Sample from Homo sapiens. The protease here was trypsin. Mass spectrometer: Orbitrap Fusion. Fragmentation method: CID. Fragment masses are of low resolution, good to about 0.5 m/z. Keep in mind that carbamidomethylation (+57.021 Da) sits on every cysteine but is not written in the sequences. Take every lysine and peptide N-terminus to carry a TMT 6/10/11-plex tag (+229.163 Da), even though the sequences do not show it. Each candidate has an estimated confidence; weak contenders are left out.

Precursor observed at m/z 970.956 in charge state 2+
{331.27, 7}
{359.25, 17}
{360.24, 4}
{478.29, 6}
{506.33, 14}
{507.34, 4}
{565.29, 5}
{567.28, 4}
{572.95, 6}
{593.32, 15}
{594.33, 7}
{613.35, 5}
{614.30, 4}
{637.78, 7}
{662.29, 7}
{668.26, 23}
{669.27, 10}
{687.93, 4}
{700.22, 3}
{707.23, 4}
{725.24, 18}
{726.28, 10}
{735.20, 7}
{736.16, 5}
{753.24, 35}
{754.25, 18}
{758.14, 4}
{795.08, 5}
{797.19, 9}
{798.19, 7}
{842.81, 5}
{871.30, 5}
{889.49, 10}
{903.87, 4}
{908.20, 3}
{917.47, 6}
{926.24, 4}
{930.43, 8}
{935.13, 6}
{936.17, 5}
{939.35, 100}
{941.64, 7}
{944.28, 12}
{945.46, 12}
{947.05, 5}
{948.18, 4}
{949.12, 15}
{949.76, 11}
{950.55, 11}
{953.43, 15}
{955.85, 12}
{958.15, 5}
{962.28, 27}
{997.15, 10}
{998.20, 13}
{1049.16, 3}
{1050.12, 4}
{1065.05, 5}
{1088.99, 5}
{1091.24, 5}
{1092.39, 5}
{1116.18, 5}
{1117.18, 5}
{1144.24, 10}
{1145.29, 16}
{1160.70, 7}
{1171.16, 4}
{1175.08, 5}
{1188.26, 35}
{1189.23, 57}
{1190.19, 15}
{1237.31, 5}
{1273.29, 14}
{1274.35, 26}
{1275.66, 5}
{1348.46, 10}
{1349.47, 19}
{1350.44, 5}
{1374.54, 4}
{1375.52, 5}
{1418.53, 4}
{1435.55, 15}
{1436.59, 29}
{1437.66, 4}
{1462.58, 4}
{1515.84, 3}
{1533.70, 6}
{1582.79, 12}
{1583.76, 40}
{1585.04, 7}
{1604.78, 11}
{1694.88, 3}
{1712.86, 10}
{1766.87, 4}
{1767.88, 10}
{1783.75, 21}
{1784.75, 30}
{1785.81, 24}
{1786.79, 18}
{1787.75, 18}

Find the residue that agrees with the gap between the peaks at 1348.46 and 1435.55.
Gap 87.09: serine (S), residue mass 87.03.

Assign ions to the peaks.
567.28 [y5] | 668.26 [y6 +T] | 797.19 [y7 +E] | 944.28 [y8 +F] | 1188.26 [y10 +PF] | 1348.46 [y11 +C] | 1435.55 [y12 +S] | 1582.79 [y13 +F] | 359.25 [b1 +E] | 506.33 [b2 +F] | 593.32 [b3 +S] | 753.24 [b4 +C] | 1144.24 [b7 +PFF] | 1273.29 [b8 +E] | 1374.54 [b9 +T] | 1766.87 [b13] | 926.24 [y8-H2O] | 1418.53 [y12-NH3] | 735.20 [b4-H2O] | 331.27 [a1] | 478.29 [a2] | 565.29 [a3] | 725.24 [a4] | 360.24 [b1 iso1] | 507.34 [b2 iso1] | 594.33 [b3 iso1] | 669.27 [y6 iso1] | 754.25 [b4 iso1]

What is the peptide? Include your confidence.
{"EFSCPFFETSAAYR": 0.99}

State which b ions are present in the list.
b1, b2, b3, b4, b7, b8, b9 and b13.

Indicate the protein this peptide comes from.
GTP-binding protein Rit1 (RIT1, Q92963), residues 155 to 168.

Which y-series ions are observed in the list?
y5, y6, y7, y8, y10, y11, y12 and y13.

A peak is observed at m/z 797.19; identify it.
mz=797.19; ion=y7; description=the last 7 residues (ETSAAYR), charge 1+